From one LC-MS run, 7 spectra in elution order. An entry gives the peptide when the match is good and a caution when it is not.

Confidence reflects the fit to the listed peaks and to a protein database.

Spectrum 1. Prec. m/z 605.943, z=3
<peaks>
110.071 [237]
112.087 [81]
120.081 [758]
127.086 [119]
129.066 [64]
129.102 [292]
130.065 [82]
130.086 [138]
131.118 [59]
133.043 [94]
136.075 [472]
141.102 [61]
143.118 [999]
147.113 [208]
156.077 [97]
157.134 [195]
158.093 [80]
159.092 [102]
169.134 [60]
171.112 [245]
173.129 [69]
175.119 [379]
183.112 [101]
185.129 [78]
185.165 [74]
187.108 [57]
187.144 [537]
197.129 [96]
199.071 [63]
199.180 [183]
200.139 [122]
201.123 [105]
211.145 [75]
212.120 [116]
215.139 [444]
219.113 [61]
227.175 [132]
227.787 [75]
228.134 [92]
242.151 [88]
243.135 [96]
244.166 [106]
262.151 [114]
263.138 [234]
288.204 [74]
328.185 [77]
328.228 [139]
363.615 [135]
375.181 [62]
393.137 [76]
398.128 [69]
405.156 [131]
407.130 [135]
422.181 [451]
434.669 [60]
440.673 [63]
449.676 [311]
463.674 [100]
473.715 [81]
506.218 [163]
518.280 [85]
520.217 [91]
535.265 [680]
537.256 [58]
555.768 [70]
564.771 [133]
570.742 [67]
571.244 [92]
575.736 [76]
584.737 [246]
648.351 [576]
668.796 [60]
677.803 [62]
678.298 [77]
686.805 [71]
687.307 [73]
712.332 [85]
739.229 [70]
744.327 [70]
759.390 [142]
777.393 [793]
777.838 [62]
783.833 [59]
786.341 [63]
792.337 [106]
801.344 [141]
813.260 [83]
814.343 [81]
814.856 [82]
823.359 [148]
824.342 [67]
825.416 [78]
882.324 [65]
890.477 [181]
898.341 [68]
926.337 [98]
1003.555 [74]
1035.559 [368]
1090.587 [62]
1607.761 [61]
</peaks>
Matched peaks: 143.118 a2, 777.393 y6, 535.265 y4, 648.351 y5, 422.181 y3, 175.119 y1, 171.112 b2, 890.477 y7, 823.359 y14^2, 759.390 y6-H2O, 405.156 y3-NH3, 200.139 a3, 262.151 y2, 133.043 imm(C(cam)), 228.134 b3, 813.260 b8, 814.856 y14-NH3^2, 112.087 imm(R-NH3), 158.093 y1-NH3, 678.298 y11-NH3^2, 1003.555 y8, 687.307 y11^2 M+1, 686.805 y11^2, 744.327 y12^2, 786.341 y13-NH3^2, 1090.587 y9, 677.803 y11-H2O^2
Candidate: GLGTDEDSLIEIIC[Carbamidomethyl]SR + a potassium ion in place of a proton (+37.956 Da) (site open)
ID confidence: fairly high
Precursor neutral mass: 1814.807 Da

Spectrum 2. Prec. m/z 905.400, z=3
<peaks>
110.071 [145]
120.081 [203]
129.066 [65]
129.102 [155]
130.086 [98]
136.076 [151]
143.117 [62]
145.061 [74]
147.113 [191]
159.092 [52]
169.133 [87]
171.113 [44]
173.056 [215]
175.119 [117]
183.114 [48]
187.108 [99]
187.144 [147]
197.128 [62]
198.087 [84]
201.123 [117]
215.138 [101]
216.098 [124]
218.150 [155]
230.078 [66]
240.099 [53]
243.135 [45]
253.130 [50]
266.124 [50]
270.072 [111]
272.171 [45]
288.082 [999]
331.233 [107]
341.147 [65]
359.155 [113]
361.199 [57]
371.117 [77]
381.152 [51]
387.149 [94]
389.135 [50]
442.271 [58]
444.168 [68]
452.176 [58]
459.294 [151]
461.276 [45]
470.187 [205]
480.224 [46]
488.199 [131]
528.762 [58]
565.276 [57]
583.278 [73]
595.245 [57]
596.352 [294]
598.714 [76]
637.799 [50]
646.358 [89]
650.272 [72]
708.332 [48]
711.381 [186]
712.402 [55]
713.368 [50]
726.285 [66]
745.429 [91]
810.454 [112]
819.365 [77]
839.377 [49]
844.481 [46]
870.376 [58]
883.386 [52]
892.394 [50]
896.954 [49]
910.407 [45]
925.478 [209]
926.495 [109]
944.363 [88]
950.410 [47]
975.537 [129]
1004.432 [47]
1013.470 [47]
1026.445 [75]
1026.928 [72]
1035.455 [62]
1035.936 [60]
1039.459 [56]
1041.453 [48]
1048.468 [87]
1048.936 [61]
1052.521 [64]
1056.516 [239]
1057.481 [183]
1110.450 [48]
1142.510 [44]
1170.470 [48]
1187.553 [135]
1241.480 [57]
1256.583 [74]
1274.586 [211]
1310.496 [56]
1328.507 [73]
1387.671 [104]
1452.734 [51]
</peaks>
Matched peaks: 288.082 b3, 596.352 y5, 173.056 b2, 470.187 b5-H2O, 147.113 y1, 711.381 y6, 1057.481 y19^2, 129.102 y1-H2O, 218.150 y2, 459.294 y4, 187.144 internal TI-CO, 110.071 imm(H), 488.199 b5, 216.098 internal TN, 201.123 y2-NH3, 359.155 a4, 810.454 y7, 270.072 b3-H2O, 331.233 y3, 215.138 internal TI, 130.086 y1-NH3, 387.149 b4, 1048.468 y19-H2O^2, 198.087 internal TN-H2O, 819.365 y14-H2O^2, 145.061 a2, 1256.583 b13-NH3, 1328.507 y11, 583.278 b6-H2O, 230.078 internal ND, 129.066 internal GA, 197.128 internal TI-H2O, 1048.936 y19-NH3^2, 442.271 y4-NH3, 1241.480 y10, 1310.496 y11-H2O, 883.386 y16-H2O^2, 381.152 internal DHQ, 266.124 internal HQ, 892.394 y16^2, 1041.453 b11-H2O, 1110.450 y9, 1142.510 b12-H2O
Candidate: DGDVTITNDGATILSMM[Oxidation]DVDHQIAK, carrying a calcium ion in place of two protons (+37.947 Da) at an undetermined site
ID confidence: medium
Competing matches: DGDVTITNDGATILSM[Oxidation]MDVDHQIAK with a calcium ion in place of two protons (+37.947 Da) (unlocalised), very low
Precursor neutral mass: 2713.178 Da

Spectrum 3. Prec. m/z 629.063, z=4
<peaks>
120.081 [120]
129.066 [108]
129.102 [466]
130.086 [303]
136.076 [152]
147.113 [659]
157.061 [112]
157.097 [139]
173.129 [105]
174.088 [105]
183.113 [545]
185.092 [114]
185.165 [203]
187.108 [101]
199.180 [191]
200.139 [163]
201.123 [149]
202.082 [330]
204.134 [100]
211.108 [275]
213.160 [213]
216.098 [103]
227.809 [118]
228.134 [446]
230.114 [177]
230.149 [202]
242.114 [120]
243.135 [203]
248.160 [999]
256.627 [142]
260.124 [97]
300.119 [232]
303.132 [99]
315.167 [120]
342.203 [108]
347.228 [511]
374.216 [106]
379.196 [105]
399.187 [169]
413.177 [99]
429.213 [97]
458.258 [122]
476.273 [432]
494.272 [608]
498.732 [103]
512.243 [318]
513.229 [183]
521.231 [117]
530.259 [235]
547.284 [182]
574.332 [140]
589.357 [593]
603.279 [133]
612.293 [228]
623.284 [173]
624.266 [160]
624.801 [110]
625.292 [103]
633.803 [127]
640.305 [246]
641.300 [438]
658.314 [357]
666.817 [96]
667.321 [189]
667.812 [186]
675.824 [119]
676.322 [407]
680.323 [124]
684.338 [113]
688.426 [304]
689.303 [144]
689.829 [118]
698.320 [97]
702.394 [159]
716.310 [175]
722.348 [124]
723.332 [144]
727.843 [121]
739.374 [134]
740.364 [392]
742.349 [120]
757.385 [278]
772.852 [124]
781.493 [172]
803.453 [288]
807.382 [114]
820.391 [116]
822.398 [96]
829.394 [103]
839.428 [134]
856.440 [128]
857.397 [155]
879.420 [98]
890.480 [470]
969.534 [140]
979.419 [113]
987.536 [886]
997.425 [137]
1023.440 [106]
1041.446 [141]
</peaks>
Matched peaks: no assignments
Candidate: not identified
Precursor neutral mass: 2512.223 Da

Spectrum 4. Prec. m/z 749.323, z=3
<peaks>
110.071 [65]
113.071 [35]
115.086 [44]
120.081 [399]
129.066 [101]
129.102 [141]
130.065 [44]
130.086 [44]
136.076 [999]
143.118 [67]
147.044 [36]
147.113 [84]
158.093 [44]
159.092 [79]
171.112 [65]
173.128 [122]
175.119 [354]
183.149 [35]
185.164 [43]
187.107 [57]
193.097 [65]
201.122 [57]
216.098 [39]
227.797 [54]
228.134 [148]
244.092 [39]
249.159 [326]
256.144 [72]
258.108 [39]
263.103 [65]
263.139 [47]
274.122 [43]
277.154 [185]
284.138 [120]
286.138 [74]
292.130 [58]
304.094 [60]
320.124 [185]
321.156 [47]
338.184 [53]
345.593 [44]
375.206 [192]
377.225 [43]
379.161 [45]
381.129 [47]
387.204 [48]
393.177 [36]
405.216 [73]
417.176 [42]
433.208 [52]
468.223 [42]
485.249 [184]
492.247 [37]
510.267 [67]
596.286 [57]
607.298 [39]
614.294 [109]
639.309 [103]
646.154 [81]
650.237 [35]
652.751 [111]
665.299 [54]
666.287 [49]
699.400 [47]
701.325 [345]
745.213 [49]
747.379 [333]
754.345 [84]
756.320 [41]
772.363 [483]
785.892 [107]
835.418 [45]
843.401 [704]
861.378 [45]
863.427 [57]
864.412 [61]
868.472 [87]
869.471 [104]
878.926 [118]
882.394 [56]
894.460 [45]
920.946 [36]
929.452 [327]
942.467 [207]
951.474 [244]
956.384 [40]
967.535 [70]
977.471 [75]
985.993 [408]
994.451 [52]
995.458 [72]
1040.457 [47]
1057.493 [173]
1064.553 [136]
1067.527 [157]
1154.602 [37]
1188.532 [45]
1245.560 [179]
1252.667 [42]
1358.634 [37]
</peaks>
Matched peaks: 136.076 imm(Y), 843.401 y7, 772.363 y6, 120.081 imm(F), 175.119 y1, 701.325 y5, 942.467 y8, 485.249 y3, 614.294 y4, 129.066 b2, 754.345 y6-H2O, 292.130 b3, 596.286 y4-H2O, 338.184 y2, 321.156 y2-NH3, 861.378 y15-NH3^2, 158.093 y1-NH3, 468.223 y3-NH3, 393.177 b4
Candidate: AGYTDQVVIGM[Oxidation]DVAASEFYR with a calcium ion in place of two protons (+37.947 Da); the site is not settled
ID confidence: fairly high
Precursor neutral mass: 2244.947 Da

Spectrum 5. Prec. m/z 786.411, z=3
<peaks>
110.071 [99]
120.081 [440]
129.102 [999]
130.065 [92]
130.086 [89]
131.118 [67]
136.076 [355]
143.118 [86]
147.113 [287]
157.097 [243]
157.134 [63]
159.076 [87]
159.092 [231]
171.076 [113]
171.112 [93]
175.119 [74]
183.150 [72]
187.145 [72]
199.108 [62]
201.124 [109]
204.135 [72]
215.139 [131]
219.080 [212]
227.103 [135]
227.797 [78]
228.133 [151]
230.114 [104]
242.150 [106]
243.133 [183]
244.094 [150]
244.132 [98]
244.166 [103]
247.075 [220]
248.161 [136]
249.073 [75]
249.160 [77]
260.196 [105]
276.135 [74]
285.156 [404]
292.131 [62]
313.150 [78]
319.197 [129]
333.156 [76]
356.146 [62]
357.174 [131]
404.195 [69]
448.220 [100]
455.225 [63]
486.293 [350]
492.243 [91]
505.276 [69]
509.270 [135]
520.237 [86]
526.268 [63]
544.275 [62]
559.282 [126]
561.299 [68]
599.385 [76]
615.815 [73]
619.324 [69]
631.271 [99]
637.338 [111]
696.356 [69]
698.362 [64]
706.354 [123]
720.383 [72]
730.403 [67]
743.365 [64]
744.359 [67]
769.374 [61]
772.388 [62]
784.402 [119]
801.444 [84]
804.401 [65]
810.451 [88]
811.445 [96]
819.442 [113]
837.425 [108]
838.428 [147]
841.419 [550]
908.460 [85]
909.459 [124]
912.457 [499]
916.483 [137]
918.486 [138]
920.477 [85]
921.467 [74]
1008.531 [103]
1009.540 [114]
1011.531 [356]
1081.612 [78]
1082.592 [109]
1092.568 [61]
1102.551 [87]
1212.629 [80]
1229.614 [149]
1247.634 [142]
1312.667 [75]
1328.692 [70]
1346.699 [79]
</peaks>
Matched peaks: 129.102 a2, 841.419 y7, 912.457 y8, 120.081 imm(F), 285.156 b3, 1011.531 y9, 136.076 imm(Y), 147.113 y1, 157.097 b2, 159.092 imm(W), 243.133 internal EI, 228.133 internal VQ, 244.094 internal NE, 1229.614 b11-H2O, 1247.634 b11, 916.483 b17-NH3^2, 248.161 y2, 509.270 y4, 215.139 internal EI-CO, 319.197 y3, 784.402 y6, 637.338 y5, 448.220 b4, 244.132 internal KD, 171.112 internal VA, 492.243 y4-NH3, 130.086 y1-NH3, 143.118 internal VA-CO, 1346.699 b12, 333.156 internal GFQ, 1312.667 y12, 276.135 internal FQ, 615.815 b11-NH3^2, 1328.692 b12-H2O, 404.195 internal AGFQ, 619.324 y5-H2O, 561.299 b5, 804.401 b7, 292.131 internal QY, 544.275 b5-NH3, 1092.568 y10-H2O
Candidate: GVQYLNEIKDSVVAGFQW[Trp->Kynurenin]ATK
ID confidence: fairly high
Bonds covered: 16 of 20
Precursor neutral mass: 2356.211 Da

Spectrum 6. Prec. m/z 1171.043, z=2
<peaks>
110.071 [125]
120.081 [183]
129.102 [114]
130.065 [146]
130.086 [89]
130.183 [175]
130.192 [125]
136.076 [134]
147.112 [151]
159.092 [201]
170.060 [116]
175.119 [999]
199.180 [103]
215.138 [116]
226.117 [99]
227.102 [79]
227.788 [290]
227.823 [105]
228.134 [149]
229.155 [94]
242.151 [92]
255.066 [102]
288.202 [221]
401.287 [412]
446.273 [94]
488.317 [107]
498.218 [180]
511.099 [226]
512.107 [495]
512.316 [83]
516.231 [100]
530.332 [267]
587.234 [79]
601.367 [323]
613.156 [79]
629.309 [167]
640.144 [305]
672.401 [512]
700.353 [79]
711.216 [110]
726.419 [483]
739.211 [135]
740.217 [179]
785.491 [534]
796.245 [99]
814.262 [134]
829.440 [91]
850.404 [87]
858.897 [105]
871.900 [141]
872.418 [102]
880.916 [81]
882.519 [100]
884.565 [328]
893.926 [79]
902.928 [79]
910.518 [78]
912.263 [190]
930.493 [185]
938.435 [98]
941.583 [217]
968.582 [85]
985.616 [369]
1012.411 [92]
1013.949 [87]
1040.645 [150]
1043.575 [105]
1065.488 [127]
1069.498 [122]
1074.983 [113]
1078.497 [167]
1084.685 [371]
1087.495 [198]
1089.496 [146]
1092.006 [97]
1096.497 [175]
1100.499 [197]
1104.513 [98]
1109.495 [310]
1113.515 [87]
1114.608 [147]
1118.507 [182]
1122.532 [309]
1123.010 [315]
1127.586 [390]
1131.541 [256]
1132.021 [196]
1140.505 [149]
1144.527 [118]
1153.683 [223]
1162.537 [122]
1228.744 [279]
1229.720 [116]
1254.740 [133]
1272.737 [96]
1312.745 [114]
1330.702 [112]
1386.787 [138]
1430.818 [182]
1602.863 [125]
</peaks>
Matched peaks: 175.119 y1, 785.491 y7, 672.401 y6, 401.287 y3, 1084.685 y10, 985.616 y9, 884.565 y8, 601.367 y5, 640.144 b5, 530.332 y4, 511.099 b4, 1153.683 y11-H2O, 288.202 y2, 1430.818 y14, 228.134 b2, 739.211 b6, 1254.740 y12-H2O, 1602.863 y16, 1162.537 precursor-NH3^2, 711.216 a6, 796.245 b7, 1272.737 y12, 968.582 y9-NH3, 512.316 y4-H2O
Candidate: VQDDEVGDGTTSVTVLAAELLR plus an iron(III) ion in place of three protons (+52.911 Da), site not determined
ID confidence: fairly high
Precursor neutral mass: 2340.071 Da

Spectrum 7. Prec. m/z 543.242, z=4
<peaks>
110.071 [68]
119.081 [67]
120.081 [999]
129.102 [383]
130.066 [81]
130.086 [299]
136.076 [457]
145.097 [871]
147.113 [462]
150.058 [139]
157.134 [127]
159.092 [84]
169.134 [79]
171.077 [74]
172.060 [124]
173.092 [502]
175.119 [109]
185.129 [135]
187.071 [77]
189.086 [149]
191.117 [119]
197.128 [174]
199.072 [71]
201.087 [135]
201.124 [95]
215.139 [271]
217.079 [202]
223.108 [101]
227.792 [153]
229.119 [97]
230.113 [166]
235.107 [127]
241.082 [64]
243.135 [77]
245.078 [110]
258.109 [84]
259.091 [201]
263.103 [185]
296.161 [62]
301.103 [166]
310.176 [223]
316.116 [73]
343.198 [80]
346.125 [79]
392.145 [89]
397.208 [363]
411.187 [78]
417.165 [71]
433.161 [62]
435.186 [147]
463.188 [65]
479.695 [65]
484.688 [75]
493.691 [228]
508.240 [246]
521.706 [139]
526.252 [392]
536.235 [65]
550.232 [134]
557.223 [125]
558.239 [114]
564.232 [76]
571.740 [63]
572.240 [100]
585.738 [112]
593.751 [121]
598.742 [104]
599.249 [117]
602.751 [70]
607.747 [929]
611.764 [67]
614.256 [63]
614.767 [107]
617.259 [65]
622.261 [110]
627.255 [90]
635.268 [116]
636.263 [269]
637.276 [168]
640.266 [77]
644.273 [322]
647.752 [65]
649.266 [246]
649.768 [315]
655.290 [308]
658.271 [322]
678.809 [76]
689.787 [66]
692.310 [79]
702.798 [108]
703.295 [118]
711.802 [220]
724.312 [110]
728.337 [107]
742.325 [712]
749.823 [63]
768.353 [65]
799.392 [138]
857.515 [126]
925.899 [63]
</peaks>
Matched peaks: 120.081 imm(F), 145.097 a2, 742.325 y6, 173.092 b2, 147.113 y1, 136.076 imm(Y), 526.252 y4, 129.102 y1-H2O, 397.208 y3, 655.290 y5, 130.086 y1-NH3, 215.139 internal TL, 508.240 y4-H2O, 310.176 y2, 711.802 y12^2, 259.091 internal EE, 263.103 internal FD, 197.128 internal TL-H2O, 637.276 y5-H2O, 435.186 b4, 201.087 internal EA, 185.129 internal AI, 157.134 internal AI-CO, 235.107 internal FD-CO, 703.295 y12-NH3^2, 635.268 b6, 724.312 y6-H2O, 245.078 internal DE, 702.798 y12-H2O^2, 229.119 internal LD, 201.124 internal LS, 392.145 internal FDE, 346.125 internal SEE, 564.232 b5, 316.116 internal DEA, 536.235 a5, 617.259 b6-H2O, 768.353 y13^2, 241.082 internal EE-H2O, 925.899 y16^2
Candidate: TAFDEAIAELDTLSEESYK with a potassium ion in place of a proton (+37.956 Da); the site is not settled
ID confidence: fairly high
Precursor neutral mass: 2168.939 Da

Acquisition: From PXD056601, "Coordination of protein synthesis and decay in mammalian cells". The sample material stems from Mus musculus. The study asks how changes in global protein synthesis rates alter protein degradation and dilution rates in mammalian cells. It combines live-cell imaging and modelling with label-free proteomics of mouse fibroblasts (NIH/3T3) and mouse embryonic stem cells (CGR8) treated with cycloheximide or DMSO vehicle. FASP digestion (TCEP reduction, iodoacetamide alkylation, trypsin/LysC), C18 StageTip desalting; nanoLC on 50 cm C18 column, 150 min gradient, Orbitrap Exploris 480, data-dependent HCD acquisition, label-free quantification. Enzyme: trypsin. Recorded with HCD fragmentation (instrument: Orbitrap Exploris 480).